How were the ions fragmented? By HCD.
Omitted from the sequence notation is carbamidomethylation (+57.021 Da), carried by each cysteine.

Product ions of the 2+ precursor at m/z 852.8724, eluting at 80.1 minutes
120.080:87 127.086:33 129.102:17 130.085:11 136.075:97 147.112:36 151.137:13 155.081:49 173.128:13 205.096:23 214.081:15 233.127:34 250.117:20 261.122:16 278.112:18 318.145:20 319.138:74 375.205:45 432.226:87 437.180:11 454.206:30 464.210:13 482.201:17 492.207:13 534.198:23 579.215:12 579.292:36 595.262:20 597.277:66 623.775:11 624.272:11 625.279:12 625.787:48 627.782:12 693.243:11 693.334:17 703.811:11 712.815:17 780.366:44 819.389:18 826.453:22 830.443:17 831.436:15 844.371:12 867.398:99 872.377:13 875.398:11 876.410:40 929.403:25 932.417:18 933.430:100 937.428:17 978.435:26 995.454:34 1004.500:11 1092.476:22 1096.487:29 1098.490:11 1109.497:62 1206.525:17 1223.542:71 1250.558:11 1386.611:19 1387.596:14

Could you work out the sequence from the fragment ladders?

Precursor m/z 852.8724 at 2+ works out to 1703.730 Da neutral mass.

y series | from C-terminus | start H2O + H+ (19.018):
y1 147.112: +128.094 = K
y3 375.205: +228.093 = possibly D + L/I, or E + V, or M + P, or N + N (order not shown)
y4 432.226: +57.021 = G
y5 579.292: +147.066 = F
y6 693.334: +114.042 = N
y7 780.366: +87.032 = S
y8 867.398: +87.032 = S
y9 995.454: +128.056 = Q
y10 1109.497: +114.043 = N
y11 1223.542: +114.045 = N
y12 1386.611: +163.069 = Y
Gap between the last y ion and the whole peptide (MH+): 318.13 = a gap, not read here

Starting from a proton (1.007), the b series reads from the N-terminus:
b2 205.096: +204.089 = possibly F + G (order not shown)
b3 319.138: +114.042 = N
b4 482.201: +163.063 = Y

Together the steps give [gap 204.089]NYNNQSSNFG[gap 228.093]K, with each open stretch written as its mass.

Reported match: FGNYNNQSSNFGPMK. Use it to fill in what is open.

FG accounts for the 204.089 gap (calc. 204.090).
PM accounts for the 228.093 gap (calc. 228.093).
The peptide's calculated mass is 1703.736 Da.

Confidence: secure, 99%
Ions assigned: 120.080: imm(F); 127.086: internal GP-CO; 129.102: y1-H2O; 130.085: y1-NH3; 136.075: imm(Y); 147.112: y1; 155.081: internal GP; 205.096: b2; 250.117: internal NY-CO; 278.112: internal NY; 319.138: b3; 375.205: y3; 432.226: y4; 454.206: a4; 482.201: b4; 579.215: b5-NH3; 579.292: y5; 693.334: y6; 780.366: y7; 867.398: y8; 978.435: y9-NH3; 995.454: y9; 1092.476: y10-NH3; 1109.497: y10; 1206.525: y11-NH3; 1223.542: y11; 1386.611: y12